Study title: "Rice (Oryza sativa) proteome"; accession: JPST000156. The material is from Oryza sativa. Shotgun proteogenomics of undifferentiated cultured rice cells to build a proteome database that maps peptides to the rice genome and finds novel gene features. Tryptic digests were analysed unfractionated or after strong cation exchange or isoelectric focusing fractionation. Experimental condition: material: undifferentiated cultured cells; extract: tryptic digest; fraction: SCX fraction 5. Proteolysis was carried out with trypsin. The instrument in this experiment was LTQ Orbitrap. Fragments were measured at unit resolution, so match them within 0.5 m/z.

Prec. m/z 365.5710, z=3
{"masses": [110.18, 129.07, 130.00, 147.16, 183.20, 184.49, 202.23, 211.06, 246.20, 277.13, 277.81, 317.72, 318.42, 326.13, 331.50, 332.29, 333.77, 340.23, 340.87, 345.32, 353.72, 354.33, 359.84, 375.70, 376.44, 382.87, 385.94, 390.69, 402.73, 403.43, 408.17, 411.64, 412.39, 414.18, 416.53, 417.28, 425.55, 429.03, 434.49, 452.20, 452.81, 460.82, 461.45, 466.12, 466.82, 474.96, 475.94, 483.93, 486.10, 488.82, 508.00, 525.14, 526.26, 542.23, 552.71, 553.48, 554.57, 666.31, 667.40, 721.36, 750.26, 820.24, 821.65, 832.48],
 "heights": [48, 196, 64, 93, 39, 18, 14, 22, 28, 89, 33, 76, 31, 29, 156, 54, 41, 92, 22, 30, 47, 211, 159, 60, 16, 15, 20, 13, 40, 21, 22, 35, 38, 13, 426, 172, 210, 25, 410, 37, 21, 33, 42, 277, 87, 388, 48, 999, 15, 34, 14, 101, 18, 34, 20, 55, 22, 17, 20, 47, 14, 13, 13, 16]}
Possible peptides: {"KVSNLHAVVK": "almost certain"}
PTMs: none
Formula: C49H87N15O13
Calculated monoisotopic mass: 1093.6608 Da
Precursor mass error: +27.7 ppm
Cleavages seen: 8 of 9
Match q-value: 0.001
Neutral mass: 1093.691 Da
Order not shown by the fragments: S3-N4
Peak labels: H immonium 110.18, y1-H2O 129.07, y1 147.16, y2 246.20, y5++ 277.13, b6-H2O++ 331.50, y6++ 333.77, b6++ 340.23, y3 345.32, p-H2O+++ 359.84, b4-NH3 412.39, y4 416.53, b8++ or y8-H2O++ 425.55, y8++ 434.49, b9-H2O++ 466.12, b9++ 474.96, y9++ 483.93, y5 553.48, y5 isotope 554.57